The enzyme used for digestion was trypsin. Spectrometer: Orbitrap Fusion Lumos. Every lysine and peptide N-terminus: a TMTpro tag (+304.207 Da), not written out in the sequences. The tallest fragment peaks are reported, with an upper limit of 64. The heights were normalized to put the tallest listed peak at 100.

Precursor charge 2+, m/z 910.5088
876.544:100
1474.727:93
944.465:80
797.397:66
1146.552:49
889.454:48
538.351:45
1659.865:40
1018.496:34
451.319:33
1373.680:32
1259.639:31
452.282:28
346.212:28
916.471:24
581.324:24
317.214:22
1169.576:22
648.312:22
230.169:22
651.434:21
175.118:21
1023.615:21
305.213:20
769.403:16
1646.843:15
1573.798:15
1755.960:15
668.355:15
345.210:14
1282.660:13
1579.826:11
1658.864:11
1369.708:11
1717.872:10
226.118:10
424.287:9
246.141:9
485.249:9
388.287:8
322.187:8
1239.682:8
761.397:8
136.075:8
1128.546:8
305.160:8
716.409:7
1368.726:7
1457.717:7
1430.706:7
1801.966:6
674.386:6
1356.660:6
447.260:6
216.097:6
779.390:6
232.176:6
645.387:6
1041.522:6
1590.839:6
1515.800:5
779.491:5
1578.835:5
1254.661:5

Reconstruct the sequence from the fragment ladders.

At charge 2+, a precursor m/z of 910.5088 gives a neutral mass of 1819.003 Da.

From a start of water plus a proton (19.018), the y ions read from the C-terminal end:
y1 451.319: +432.301 = K(+304.21)
y2 538.351: +87.032 = S
y3 651.434: +113.083 = L/I
y4 779.491: +128.057 = Q
y5 876.544: +97.053 = P
y6 1023.615: +147.071 = F
y8 1239.682: +216.067 = a gap that could be D + T, or E + S
y9 1368.726: +129.044 = E
MH+ exceeds the last y ion by 451.28, corresponding to F with the terminal +304.21

b ions, from the N-terminus, starting at a proton (1.007):
b1 452.282: +451.275 = F with the terminal +304.21
b2 581.324: +129.042 = E
b3 668.355: +87.031 = S
b4 797.397: +129.042 = E
b5 944.465: +147.068 = F
b6 1041.522: +97.057 = P
b7 1169.576: +128.054 = Q
b8 1282.660: +113.084 = L/I
Taking water and the last b ion from MH+ leaves 519.34 = a gap that could be K(+304.21) + S

This spectrum was matched to FESEFPQISK, which has a computed mass of 1819.001 Da. The mass differences alone cannot distinguish L from I.

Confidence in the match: confident
Identified fragments:
y5	876.544
b5	944.465
b4	797.397
y2	538.351
y1	451.319
b1	452.282
a5	916.471
b2	581.324
b7	1169.576
y3	651.434
y6	1023.615
cleaved tag	305.213
a4	769.403
b3	668.355
b8	1282.660
int(PQ)	226.118
a1	424.287
y8	1239.682
y9	1368.726
b4-H2O	779.390
b6	1041.522
y4	779.491
a8	1254.661